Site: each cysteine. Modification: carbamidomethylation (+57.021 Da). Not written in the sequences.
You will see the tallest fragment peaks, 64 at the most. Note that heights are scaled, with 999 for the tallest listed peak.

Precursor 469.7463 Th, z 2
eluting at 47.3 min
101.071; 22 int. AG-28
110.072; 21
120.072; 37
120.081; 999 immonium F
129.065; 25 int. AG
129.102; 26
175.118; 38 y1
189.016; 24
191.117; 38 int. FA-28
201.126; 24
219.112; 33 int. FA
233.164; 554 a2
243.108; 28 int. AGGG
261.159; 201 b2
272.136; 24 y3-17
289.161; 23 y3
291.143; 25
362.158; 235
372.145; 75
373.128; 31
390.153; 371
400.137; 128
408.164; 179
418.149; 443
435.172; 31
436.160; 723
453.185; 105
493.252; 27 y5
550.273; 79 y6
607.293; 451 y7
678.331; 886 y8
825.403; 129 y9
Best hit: LFAGGGFGGR (firm, 99%)
Calculated mass: 937.4770 Da
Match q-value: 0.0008
Neutral mass: 937.478 Da
Residues the ladder does not order: G6-F7

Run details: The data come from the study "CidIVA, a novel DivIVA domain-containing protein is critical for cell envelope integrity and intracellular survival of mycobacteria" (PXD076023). Recorded for this sample: organism: Mycobacterium smegmatis; material: cell lysate immunoprecipitate; treatment: anti-FLAG pull-down; time: 12 h growth. Digestion of the proteins employed trypsin. Recorded with HCD fragmentation (instrument: orbitrap).